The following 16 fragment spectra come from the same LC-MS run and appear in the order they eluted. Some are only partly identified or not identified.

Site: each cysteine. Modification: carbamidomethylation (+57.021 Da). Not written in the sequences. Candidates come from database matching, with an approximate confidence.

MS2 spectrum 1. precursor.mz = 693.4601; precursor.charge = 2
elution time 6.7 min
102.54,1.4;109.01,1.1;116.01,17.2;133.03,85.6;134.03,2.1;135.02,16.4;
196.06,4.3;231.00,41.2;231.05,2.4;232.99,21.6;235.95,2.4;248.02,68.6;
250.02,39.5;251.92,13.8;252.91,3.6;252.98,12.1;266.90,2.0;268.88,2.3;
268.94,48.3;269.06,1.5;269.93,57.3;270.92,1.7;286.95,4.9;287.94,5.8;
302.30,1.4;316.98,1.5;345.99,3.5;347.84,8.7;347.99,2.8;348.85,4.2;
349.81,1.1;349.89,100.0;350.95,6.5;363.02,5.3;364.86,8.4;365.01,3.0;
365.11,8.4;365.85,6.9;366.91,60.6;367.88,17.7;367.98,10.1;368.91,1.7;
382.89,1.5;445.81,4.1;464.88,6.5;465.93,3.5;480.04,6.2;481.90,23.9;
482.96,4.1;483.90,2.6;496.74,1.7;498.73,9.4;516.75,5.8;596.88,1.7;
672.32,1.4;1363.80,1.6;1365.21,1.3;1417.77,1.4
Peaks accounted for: none
Hits: no confident match

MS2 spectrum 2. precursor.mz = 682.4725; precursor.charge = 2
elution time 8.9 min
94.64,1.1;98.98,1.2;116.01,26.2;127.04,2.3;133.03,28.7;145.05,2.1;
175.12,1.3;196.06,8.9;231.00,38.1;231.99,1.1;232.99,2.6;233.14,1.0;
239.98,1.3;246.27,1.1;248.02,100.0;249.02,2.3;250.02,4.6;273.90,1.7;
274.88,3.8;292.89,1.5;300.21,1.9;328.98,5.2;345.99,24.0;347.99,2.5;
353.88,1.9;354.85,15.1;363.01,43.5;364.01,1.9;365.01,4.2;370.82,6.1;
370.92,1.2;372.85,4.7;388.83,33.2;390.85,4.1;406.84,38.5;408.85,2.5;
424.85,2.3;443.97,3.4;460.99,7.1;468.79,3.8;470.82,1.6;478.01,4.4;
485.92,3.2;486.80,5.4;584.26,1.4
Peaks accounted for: none
Hits: no peptide assigned

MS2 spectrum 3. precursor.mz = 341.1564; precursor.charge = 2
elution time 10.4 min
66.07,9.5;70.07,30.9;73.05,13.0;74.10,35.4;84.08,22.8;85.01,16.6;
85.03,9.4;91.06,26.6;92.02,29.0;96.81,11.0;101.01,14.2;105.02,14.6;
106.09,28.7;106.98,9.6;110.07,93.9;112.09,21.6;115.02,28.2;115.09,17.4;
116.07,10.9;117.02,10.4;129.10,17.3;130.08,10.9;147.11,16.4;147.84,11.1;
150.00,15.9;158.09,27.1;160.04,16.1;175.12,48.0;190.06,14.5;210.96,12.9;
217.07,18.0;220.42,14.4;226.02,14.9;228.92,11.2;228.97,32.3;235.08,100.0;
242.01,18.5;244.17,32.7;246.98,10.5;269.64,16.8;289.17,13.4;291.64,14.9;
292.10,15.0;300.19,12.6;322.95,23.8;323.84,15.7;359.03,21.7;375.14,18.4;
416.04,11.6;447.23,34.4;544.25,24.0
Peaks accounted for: none
Hits: unassigned

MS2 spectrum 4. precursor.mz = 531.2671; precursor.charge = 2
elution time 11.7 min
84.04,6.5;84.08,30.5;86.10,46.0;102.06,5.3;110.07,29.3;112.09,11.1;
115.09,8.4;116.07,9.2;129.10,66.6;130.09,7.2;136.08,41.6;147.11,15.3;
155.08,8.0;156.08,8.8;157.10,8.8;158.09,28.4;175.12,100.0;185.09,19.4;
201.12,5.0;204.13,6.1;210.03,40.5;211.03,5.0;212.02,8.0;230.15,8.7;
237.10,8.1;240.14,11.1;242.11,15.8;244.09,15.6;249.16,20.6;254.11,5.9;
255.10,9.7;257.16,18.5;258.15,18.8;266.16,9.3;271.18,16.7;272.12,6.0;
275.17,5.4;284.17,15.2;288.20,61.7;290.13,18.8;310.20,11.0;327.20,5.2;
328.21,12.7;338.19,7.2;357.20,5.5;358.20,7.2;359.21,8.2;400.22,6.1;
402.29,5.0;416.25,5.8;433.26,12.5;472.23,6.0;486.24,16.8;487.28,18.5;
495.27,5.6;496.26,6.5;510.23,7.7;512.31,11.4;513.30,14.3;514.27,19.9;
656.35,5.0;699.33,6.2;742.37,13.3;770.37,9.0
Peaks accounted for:
  147.11 y1
  284.17 y2
  656.35 y5
  129.10 y1-18
  130.09 y1-17
  266.16 y2-18
  510.23 y4-18
  249.16 a2
  84.04 E-18 immonium
  84.08 K-17 immonium
  86.10 L/I immonium
  102.06 E immonium
  110.07 H immonium
  136.08 Y immonium
Hits:
1) LYEKEDHK (weak)

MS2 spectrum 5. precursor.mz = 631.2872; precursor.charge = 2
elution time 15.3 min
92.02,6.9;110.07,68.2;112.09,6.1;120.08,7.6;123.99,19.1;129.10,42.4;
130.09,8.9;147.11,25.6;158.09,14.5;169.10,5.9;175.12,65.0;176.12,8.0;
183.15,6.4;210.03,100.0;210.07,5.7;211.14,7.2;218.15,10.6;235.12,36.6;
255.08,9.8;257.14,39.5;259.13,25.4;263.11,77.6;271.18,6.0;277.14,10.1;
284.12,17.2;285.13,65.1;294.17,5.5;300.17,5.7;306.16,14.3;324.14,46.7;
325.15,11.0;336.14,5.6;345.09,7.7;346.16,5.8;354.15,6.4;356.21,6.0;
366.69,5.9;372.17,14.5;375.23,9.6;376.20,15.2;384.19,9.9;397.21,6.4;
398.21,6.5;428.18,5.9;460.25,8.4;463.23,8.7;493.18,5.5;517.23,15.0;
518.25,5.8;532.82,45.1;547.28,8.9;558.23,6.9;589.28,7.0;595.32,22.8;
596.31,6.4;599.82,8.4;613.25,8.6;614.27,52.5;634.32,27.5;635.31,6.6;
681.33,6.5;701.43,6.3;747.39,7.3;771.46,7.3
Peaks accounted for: none
Hits: unidentified

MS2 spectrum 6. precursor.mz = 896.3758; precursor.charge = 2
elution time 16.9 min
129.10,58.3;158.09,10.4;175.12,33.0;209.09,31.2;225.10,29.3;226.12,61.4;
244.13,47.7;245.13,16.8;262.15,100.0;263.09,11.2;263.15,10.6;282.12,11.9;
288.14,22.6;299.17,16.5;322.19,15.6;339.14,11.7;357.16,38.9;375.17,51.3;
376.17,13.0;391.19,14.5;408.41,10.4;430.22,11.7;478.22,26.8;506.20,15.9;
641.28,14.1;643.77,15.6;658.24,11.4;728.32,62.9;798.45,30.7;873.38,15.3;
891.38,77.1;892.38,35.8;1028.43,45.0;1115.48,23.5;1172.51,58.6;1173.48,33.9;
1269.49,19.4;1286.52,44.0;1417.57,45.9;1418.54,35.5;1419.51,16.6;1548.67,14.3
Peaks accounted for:
  175.12 y1
  262.15 y2
  391.19 y3
  478.22 y4
  641.28 y5
  728.32 y6
  891.38 y7
  1028.43 y8
  1115.48 y9
  1172.51 y10
  1286.52 y11
  643.77 y11(2+)
  1417.57 y12
  244.13 b2
  375.17 b3
  506.20 b4
  158.09 y1-17
  245.13 y2-17
  873.38 y7-18
  1269.49 y11-17
  226.12 b2-18
  357.16 b3-18
  263.09 int(MM)
  282.12 int(GSH)
Hits:
1) DKMMNGSHYSYSESR (very strong)
PTMs: none; Molecular formula: C73H110N22O27S2; Calculated mass: 1790.7352 Da; Intensity explained: 68%; Protein match: Parkinson disease protein 7 homolog (Park7, Q99LX0); Position in protein: 131-145

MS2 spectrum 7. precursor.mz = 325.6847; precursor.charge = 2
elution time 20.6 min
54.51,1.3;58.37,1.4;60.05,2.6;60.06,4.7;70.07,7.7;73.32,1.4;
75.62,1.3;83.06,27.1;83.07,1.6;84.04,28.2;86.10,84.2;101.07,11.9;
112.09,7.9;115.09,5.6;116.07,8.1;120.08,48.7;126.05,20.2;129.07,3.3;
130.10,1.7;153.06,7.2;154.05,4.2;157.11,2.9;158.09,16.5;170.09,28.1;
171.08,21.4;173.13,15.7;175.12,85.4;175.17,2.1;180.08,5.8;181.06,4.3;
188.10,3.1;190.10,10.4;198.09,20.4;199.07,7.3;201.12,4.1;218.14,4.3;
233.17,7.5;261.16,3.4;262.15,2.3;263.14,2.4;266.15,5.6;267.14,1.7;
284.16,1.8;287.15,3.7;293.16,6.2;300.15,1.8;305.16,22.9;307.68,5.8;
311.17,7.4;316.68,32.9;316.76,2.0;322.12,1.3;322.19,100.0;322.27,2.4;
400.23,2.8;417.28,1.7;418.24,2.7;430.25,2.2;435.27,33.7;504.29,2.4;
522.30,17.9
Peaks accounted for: none
Hits: no confident match

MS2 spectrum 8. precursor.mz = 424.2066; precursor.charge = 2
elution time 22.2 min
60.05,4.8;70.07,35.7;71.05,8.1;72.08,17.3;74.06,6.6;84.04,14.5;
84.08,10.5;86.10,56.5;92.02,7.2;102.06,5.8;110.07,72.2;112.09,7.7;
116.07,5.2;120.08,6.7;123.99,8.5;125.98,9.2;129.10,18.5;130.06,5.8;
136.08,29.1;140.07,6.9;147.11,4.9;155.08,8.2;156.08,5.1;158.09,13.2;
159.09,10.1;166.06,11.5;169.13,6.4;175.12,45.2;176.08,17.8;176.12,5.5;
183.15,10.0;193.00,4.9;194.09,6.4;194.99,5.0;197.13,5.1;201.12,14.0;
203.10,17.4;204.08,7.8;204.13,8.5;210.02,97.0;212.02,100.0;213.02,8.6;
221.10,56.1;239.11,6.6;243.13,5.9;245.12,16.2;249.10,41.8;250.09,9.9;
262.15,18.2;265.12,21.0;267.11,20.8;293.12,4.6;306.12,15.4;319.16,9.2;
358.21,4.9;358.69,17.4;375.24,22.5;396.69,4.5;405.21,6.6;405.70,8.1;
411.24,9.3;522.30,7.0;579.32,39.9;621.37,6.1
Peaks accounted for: none
Hits: unknown

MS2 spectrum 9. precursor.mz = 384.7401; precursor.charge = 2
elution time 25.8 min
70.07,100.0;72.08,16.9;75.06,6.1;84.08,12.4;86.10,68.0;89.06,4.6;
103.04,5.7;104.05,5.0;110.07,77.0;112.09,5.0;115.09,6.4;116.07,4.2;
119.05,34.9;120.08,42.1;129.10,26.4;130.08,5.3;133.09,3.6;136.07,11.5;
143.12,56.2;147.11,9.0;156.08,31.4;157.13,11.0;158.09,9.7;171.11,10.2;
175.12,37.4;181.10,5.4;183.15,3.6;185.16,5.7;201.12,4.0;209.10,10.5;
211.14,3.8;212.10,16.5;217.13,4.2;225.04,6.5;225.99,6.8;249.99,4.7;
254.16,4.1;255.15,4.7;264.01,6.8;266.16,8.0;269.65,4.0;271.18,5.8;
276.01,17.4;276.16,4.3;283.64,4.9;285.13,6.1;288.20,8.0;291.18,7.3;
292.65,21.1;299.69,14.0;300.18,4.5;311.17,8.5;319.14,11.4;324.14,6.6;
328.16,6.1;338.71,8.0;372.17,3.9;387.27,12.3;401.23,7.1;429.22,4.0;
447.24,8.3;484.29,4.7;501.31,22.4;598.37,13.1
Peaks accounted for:
  175.12 y1
  288.20 y2
  387.27 y3
  501.31 y4
  598.37 y5
  299.69 y5(2+)
  171.11 b2
  158.09 y1-17
  271.18 y2-17
  484.29 y4-17
  291.18 y5-17(2+)
  143.12 a2
  183.15 int(IP-28)
  211.14 int(IP)
  212.10 int(PN)
  311.17 int(PNV)
  70.07 P immonium
  72.08 V immonium
  86.10 L/I immonium
  112.09 R-17 immonium
Hits:
1) GIPNVLR (moderate)

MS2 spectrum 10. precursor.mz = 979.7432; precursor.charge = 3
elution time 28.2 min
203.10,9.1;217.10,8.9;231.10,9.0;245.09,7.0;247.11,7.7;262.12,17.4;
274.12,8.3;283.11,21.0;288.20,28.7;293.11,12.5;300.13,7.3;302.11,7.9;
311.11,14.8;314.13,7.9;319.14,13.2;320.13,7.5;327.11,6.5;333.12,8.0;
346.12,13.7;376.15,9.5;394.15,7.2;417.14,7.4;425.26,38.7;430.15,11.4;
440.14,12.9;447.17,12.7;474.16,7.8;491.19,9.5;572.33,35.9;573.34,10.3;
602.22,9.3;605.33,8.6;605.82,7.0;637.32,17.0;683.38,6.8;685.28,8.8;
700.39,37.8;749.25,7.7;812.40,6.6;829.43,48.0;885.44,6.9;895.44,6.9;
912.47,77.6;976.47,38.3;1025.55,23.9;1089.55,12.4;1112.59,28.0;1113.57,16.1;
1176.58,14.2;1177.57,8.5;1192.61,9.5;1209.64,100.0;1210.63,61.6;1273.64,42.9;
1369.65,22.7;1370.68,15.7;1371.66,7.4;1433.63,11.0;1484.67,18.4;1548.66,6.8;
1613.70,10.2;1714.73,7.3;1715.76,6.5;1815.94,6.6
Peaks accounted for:
  288.20 y2
  425.26 y3
  572.33 y4
  700.39 y5
  829.43 y6
  976.47 y7
  1089.55 y8
  1176.58 y9
  1273.64 y10
  637.32 y10(2+)
  320.13 b3
  491.19 b5
  812.40 y6-17
  912.47 y7-64
  1025.55 y8-64
  1112.59 y9-64
  1209.64 y10-64
  302.11 b3-18
  417.14 b4-17
  474.16 b5-17
  602.22 b6-17
  749.25 b7-17
  300.13 int(NGQ)
  319.14 int(FNG)
  333.12 int(GQM[Oxidation])
  346.12 int(TED)
  447.17 int(TTED)
Hits:
1) GDFNGQM[Oxidation]YETTEDCPSIM[Oxidation]EQFHLR (strong)
PTMs: oxidation on M7 and oxidation on M18; Molecular formula: C123H181N33O45S3; Calculated mass: 2936.2051 Da; Intensity explained: 60%; Protein match: Gamma-crystallin S (Crygs, O35486); Position in protein: 102-125

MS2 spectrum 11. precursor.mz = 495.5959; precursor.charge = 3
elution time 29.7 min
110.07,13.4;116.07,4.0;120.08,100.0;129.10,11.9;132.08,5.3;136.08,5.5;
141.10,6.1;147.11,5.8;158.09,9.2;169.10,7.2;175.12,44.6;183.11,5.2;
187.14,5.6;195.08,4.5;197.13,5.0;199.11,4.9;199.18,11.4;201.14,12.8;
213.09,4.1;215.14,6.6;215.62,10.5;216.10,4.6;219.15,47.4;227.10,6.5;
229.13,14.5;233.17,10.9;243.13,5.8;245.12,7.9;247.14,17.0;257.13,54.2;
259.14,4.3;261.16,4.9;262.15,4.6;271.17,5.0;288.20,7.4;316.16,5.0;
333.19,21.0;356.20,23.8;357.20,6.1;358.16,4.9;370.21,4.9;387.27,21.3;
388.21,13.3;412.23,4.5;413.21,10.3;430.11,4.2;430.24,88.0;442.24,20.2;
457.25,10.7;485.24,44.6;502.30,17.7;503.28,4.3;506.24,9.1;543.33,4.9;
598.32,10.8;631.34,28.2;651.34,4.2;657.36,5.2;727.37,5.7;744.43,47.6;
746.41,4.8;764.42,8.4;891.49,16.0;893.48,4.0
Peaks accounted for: none
Hits: not identified

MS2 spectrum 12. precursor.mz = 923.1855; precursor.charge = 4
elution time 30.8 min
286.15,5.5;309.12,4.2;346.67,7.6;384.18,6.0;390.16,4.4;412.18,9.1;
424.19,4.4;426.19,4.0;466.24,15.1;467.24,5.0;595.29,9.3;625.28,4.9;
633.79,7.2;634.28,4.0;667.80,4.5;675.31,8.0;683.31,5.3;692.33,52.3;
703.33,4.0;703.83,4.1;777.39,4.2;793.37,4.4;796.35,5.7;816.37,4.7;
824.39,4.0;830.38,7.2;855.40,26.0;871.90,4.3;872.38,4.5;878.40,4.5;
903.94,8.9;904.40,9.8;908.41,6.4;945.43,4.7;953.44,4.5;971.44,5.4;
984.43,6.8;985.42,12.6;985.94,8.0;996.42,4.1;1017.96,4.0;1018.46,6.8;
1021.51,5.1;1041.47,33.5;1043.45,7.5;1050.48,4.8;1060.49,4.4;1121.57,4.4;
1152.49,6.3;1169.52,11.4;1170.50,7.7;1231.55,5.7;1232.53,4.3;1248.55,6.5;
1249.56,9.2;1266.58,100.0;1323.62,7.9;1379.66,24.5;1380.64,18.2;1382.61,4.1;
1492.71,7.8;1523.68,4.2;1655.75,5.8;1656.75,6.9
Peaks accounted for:
  466.24 y3
  595.29 y4
  692.33 y5
  346.67 y5(2+)
  855.40 y6
  984.43 y7
  1041.47 y8
  1169.52 y9
  1266.58 y10
  633.79 y10(2+)
  1379.66 y11
  286.15 b3
  1017.96 b18(2+)
  675.31 y5-17
  1152.49 y9-17
  1248.55 y10-18
  1249.56 y10-17
  625.28 y10-17(2+)
  426.19 b5-18
  683.31 b7-18
  945.43 b9-18
  1231.55 b11-17
  412.18 int(PQGE)
  424.19 int(M[Oxidation]YI)
  1018.46 b18(2+) 13C
Hits:
1) VEGGTWAVYERPNFSGHM[Oxidation]YILPQGEYPEYQR (strong)
PTMs: oxidation on M18; Molecular formula: C168H237N43O50S; Calculated mass: 3688.7045 Da; Intensity explained: 62%; Protein match: Gamma-crystallin S (Crygs, O35486); Position in protein: 42-72

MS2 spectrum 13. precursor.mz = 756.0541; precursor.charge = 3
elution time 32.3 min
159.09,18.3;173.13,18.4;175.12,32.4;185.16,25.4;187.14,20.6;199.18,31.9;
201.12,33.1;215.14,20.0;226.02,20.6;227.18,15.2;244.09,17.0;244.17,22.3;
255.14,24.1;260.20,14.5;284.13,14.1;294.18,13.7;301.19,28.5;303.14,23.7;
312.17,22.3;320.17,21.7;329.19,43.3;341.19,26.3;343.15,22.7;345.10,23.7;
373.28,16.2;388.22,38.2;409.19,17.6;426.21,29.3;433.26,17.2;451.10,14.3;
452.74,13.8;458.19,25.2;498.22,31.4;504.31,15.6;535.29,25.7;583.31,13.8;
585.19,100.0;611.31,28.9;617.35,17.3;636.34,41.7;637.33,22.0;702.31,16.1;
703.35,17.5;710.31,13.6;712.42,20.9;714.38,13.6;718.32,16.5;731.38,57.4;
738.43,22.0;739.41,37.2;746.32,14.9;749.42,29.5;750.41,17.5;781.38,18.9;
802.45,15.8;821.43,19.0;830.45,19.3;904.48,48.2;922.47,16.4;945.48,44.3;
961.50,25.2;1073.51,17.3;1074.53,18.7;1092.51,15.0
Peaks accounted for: none
Hits: no reliable match
A peptide near this m/z would explain some peaks: YRLPSNVDQSALSCSLSADGM[Oxidation]LTFSGPK [z=4] - y2 244.17, y3 301.19, y4 388.22, b3 433.26, y6 636.34, b6 731.38, y7 749.42, b7 830.45, b8 945.48

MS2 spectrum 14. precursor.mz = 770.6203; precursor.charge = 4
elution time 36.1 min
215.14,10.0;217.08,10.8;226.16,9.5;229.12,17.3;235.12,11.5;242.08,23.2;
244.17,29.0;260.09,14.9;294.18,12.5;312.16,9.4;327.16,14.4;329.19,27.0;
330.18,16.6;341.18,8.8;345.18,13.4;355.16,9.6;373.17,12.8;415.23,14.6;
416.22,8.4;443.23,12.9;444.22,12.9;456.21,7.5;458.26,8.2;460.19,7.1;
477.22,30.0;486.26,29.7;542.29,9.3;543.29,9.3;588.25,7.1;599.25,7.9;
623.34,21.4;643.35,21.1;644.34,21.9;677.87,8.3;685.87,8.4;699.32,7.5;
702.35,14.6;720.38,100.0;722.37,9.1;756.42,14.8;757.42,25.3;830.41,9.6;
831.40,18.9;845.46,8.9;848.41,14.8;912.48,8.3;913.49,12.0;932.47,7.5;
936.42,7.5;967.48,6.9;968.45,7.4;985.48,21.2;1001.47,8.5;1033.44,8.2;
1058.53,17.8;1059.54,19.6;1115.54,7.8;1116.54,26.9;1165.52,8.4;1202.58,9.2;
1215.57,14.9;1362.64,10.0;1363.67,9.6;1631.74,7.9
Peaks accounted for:
  244.17 y2
  415.23 y4
  486.26 y5
  623.34 y6
  312.16 y6(2+)
  720.38 y7
  985.48 y9
  1116.54 y10
  848.41 y14(2+)
  226.16 y2-18
  341.18 y3-17
  831.40 y8-17
  242.08 int(DSG-18)
  260.09 int(DSG)
  345.18 int(SGIS)
  373.17 int(LDSG)
  477.22 int(PHAGN)
Hits:
1) TVLDSGISELMTHM[Oxidation]WFVMHQPHAGNPK (weak)
2) TVLDSGISELM[Oxidation]THMWFVMHQPHAGNPK (very weak)
Protein match: Alpha-crystallin A chain (Cryaa, P24622); Position in protein: 55-81

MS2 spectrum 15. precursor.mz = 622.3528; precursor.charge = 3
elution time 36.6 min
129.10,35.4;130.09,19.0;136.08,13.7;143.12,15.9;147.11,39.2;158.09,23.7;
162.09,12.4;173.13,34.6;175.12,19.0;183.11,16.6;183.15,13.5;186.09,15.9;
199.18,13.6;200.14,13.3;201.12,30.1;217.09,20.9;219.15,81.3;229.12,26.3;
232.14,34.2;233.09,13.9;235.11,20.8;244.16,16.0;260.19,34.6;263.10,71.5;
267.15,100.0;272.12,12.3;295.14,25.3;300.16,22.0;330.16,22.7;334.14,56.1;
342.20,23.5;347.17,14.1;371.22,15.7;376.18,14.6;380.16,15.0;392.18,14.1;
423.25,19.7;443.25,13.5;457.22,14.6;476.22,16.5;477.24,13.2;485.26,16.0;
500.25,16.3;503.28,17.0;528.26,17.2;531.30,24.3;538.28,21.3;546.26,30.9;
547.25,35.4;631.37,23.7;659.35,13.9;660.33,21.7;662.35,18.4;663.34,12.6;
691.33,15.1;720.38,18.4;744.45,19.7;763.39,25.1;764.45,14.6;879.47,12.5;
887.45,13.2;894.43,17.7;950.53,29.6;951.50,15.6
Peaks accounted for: none
Hits: no peptide assigned

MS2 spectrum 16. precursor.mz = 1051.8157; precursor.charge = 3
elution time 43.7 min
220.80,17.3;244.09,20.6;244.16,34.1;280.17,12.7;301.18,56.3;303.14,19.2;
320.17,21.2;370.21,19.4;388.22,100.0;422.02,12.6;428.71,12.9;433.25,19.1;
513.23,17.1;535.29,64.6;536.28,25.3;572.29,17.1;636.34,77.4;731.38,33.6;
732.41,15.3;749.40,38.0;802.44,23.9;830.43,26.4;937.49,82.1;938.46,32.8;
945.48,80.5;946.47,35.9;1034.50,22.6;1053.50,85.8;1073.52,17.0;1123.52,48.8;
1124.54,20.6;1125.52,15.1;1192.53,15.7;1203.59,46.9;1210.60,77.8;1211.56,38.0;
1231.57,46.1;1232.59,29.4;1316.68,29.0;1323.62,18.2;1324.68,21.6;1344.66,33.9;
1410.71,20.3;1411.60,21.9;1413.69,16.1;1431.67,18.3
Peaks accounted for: none
Hits: no confident match

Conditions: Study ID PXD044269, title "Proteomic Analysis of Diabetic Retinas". Source organism: Mus musculus. Sample conditions: strain: C57BL/6J; material: retina; extract: global proteome (no glycan enrichment). Proteins were digested with trypsin. The instrument was LTQ Orbitrap Velos, and the fragmentation method was HCD.